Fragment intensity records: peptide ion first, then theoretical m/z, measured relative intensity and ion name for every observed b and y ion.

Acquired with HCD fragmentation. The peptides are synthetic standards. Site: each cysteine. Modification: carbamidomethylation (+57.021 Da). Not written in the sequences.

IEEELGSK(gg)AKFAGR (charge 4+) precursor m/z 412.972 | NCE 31
175.119 4 y_1
225.627 2 y_4^2
232.140 7 y_2
243.134 25 b_2
289.674 2 y_5^2
303.178 16 y_3
325.193 3 y_6^2
326.854 4 y_8^3
372.177 14 b_3
383.556 1 y_10^3
446.262 19 y_7^2
450.246 28 y_4
489.778 55 y_8^2
492.256 1 b_13^3
501.219 12 b_4
518.288 100 y_9^2
574.830 22 y_10^2
578.341 16 y_5
639.352 7 y_11^2
649.378 24 y_6
703.873 1 y_12^2
891.516 2 y_7
1035.569 1 y_9

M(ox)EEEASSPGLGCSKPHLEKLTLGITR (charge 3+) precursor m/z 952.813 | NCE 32
175.119 6 y_1
276.167 2 y_2
277.085 22 b_2
406.128 21 b_3
446.272 6 y_4
535.170 12 b_4
606.208 8 b_5
640.888 2 y_11^2
660.404 6 y_6
689.414 11 y_12^2
753.462 2 y_13^2
773.488 6 y_7
796.978 4 y_14^2
876.993 2 y_15^2
901.583 5 y_8
905.504 19 y_16^2
962.046 5 y_17^2
990.557 9 y_18^2
1039.083 100 y_19^2
1082.599 31 y_20^2
1126.115 37 y_21^2
1143.710 6 y_10
1161.634 27 y_22^2
1226.155 16 y_23^2
1290.676 11 y_24^2
1355.197 2 y_25^2
1377.821 38 y_12
1505.916 3 y_13
1592.948 3 y_14
1810.000 2 y_16

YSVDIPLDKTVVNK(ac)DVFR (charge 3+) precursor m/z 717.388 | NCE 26
175.119 1 y_1
251.103 7 b_2
322.187 1 y_2
421.256 2 y_3
460.253 1 y_7^2
465.198 11 b_4
536.283 4 y_4
578.282 4 b_5
624.359 2 y_10^2
681.872 2 y_11^2
738.414 1 y_12^2
786.941 100 y_13^2
820.431 7 y_6
843.483 14 y_14^2
900.996 25 y_15^2
919.500 8 y_7
950.531 22 y_16^2
994.047 17 y_17^2
1018.568 4 y_8
1119.616 7 y_9
1132.589 1 b_10

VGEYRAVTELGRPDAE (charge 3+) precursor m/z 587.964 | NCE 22
148.060 19 y_1
157.097 14 b_2
219.098 4 y_2
286.140 5 b_3
338.674 4 b_6^2
379.196 15 y_7^2
388.208 15 b_7^2
431.177 13 y_4
438.732 14 b_8^2
443.717 4 y_8^2
494.241 29 y_9^2
503.254 39 b_9^2
559.796 26 b_10^2
579.293 3 y_11^2
605.304 2 b_5
644.300 100 y_6
657.344 4 y_12^2
666.357 21 b_12^2
676.341 11 b_6
738.876 24 y_13^2
757.384 39 y_7
772.397 10 b_14^2
775.410 21 b_7
803.397 32 y_14^2
807.915 27 b_15^2
831.908 87 y_15^2
876.457 8 b_8
886.427 17 y_8
987.474 19 y_9
1005.500 25 b_9

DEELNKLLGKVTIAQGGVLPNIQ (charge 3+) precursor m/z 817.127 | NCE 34
147.076 100 y_1
245.077 28 b_2
260.160 26 y_2
374.119 49 b_3
471.256 46 y_4
487.203 20 b_4
584.340 15 y_5
601.246 8 b_5
727.417 8 b_13^2
729.341 9 b_6
762.935 8 b_14^2
804.478 5 y_16^2
826.965 9 b_15^2
842.425 32 b_7
855.475 5 b_16^2
883.986 21 b_17^2
933.520 44 b_18^2
955.509 53 b_8
990.062 31 b_19^2
1012.531 8 b_9
1095.610 19 b_21^2
1140.626 14 b_10
1239.694 10 b_11
1340.742 8 b_12
1453.826 10 b_13
1524.863 7 b_14

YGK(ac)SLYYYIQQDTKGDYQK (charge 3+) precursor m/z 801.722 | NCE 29
147.113 18 y_1
221.092 7 b_2
275.171 14 y_2
391.198 100 b_3
420.217 6 y_7^2
438.235 28 y_3
478.230 15 b_4
591.314 7 b_5
605.789 7 y_10^2
610.283 21 y_5
662.331 17 y_11^2
738.378 7 y_6
743.862 35 y_12^2
754.377 7 b_6
825.394 49 y_13^2
839.426 21 y_7
906.926 68 y_14^2
917.440 14 b_7
954.453 29 y_8
963.468 37 y_15^2
1006.984 51 y_16^2
1082.511 22 y_9
1092.036 7 y_17^2
1120.547 24 y_18^2
1210.570 29 y_10
1323.654 28 y_11
1486.717 19 y_12
1649.781 5 y_13